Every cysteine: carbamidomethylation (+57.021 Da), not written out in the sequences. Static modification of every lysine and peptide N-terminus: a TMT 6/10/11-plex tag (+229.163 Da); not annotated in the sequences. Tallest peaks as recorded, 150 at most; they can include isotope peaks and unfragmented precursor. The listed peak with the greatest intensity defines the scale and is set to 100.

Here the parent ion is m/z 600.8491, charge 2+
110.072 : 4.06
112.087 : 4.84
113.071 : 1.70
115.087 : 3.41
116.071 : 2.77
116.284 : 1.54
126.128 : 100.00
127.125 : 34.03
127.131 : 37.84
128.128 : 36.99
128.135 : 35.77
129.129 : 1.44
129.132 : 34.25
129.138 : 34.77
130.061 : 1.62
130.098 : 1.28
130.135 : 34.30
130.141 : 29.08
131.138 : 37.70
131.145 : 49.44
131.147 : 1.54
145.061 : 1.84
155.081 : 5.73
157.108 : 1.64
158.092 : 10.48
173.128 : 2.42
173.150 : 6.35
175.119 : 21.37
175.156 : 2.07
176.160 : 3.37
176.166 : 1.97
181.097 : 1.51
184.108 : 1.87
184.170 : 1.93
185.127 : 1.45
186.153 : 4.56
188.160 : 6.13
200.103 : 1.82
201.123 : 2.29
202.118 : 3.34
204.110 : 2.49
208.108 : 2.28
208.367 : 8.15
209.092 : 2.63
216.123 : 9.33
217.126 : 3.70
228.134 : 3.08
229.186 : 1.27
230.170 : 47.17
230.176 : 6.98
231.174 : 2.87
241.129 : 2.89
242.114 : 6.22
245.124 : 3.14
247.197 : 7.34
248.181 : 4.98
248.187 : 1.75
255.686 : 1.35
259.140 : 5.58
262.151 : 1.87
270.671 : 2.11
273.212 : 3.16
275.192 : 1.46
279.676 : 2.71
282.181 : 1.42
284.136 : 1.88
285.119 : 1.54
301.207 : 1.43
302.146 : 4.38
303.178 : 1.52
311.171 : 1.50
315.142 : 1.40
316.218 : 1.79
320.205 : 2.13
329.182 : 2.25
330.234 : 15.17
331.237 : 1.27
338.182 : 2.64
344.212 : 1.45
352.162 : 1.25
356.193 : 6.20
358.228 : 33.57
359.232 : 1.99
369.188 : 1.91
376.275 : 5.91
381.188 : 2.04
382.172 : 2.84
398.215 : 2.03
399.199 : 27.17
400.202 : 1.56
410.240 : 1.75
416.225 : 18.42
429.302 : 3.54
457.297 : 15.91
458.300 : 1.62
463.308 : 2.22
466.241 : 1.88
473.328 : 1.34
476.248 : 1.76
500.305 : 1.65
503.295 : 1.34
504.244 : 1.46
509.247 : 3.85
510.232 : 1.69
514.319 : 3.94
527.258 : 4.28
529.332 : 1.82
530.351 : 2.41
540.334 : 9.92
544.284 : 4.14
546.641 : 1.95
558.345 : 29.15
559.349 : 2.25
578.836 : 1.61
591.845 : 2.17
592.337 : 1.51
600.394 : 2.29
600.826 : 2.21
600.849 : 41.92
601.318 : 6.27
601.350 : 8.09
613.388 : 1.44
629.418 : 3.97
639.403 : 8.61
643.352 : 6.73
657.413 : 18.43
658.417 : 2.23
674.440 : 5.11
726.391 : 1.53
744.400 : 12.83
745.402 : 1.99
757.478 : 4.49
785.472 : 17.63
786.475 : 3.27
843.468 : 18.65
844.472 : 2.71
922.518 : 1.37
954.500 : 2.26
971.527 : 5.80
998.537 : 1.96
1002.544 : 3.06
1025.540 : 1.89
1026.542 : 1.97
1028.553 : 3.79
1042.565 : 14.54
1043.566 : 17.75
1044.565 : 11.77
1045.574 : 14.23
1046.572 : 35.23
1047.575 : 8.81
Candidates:
- QVTVQPGSR, probability 0.99
Modifications: only the fixed ones; Precursor mass error: +0.9 ppm; Intensity explained: 74%; Bond coverage: 7 of 8; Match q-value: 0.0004; Protein: BRCA1-A complex subunit RAP80 (UIMC1, Q96RL1); Position in protein: 698-706; Organism: Homo sapiens; Order not fixed by the main ion series: P6-G7
Fragment matches: 126.128 -> tag reporter, 131.145 -> tag reporter, 230.170 -> tag ion, 600.849 -> parent^2+, 127.131 -> tag reporter, 131.138 -> tag reporter, 128.128 -> tag reporter, 128.135 -> tag reporter, 129.138 -> tag reporter, 130.135 -> tag reporter, 129.132 -> tag reporter, 127.125 -> tag reporter, 358.228 -> b1, 558.345 -> b3, 130.141 -> tag reporter, 399.199 -> y4-NH3, 175.119 -> y1, 843.468 -> y8, 657.413 -> b4, 416.225 -> y4, 785.472 -> b5, 457.297 -> b2, 330.234 -> a1, 744.400 -> y7, 158.092 -> y1-NH3, 540.334 -> b3-H2O, 639.403 -> b4-H2O, 601.350 -> parent^2+ iso1, 643.352 -> y6, 242.114 -> internal PGS, 155.081 -> internal PG, 112.087 -> immonium R-NH3, 757.478 -> a5, 302.146 -> y3-NH3, 527.258 -> y5-NH3, 544.284 -> y5, 629.418 -> a4, 429.302 -> a2, 786.475 -> b5 iso1, 245.124 -> y2-NH3, 228.134 -> internal VQ, 231.174 -> tag ion iso1, 844.472 -> y8 iso1, 173.128 -> internal VT-CO, 530.351 -> a3, 201.123 -> internal VT, 329.182 -> internal TVQ, 559.349 -> b3 iso1, 658.417 -> b4 iso1, 591.845 -> parent-H2O^2+, 398.215 -> y4-H2O, 745.402 -> y7 iso1, 359.232 -> b1 iso1, 262.151 -> y2, 145.061 -> internal GS, 200.103 -> y4-NH3^2+, 157.108 -> y1-H2O, 458.300 -> b2 iso1, 400.202 -> y4-NH3 iso1, 131.147 -> tag reporter, 726.391 -> y7-H2O, 592.337 -> parent-NH3^2+, 311.171 -> internal TVQ-H2O, 129.129 -> tag reporter, 922.518 -> b7-NH3, 331.237 -> a1 iso1

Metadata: Sample species: Homo sapiens. Digestion enzyme: trypsin. Acquisition: HCD on Q Exactive HF.